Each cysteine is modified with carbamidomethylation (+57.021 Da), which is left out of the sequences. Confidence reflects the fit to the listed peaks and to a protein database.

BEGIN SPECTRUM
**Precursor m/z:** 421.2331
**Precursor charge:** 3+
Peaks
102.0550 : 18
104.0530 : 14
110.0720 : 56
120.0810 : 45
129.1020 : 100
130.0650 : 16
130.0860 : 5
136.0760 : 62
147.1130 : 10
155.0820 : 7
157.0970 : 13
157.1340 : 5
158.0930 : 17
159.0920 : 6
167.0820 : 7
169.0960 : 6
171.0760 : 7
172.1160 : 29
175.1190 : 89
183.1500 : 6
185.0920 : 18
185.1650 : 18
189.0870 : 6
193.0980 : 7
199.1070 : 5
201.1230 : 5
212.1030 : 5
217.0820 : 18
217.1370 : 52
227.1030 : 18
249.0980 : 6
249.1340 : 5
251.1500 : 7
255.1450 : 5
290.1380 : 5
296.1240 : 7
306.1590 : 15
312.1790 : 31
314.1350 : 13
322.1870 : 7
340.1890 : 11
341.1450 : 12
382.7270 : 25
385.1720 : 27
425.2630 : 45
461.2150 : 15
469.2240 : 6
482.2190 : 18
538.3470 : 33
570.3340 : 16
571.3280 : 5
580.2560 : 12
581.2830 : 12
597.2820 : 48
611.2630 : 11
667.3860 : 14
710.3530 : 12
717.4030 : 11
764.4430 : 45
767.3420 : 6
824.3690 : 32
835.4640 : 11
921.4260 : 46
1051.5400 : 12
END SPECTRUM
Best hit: IPSEAPEIIHR (confident)
Modified residues: none | Elemental formula: C56H92N16O17 | Calculated monoisotopic mass: 1260.6826 Da | Mass error: -4.1 ppm | Matched intensity: 35% | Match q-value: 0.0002 | From protein: Multidrug resistance-associated protein 1 (NCU09012, Q7S0S1) | Location: 1292-1302 | Organism: Neurospora crassa
Fragment assignments: y(1) +R 175.1190, y(2) +H 312.1790, y(3) +I 425.2630, y(4) +I 538.3470, y(5) +E 667.3860, y(6) +P 764.4430, y(6)²⁺ 382.7270, y(1)-NH3 158.0930, a(2) 183.1500, internal PSE-H2O 296.1240, internal PSE 314.1350, internal PEI 340.1890, internal PSEA 385.1720, imm(E) 102.0550, imm(H) 110.0720

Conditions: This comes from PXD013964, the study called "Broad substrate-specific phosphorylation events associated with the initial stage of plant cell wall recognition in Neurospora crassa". Organism(s): Neurospora crassa. Conditions of this sample: strain: FGSC 2489; genotype: wild type; medium: Vogel's salts, pre-grown on 2% sucrose; treatment: D-galacturonic acid + L-rhamnose; dose: 1 mM each; time: 2 minute. Digestion was done with trypsin. MS instrument: Q Exactive.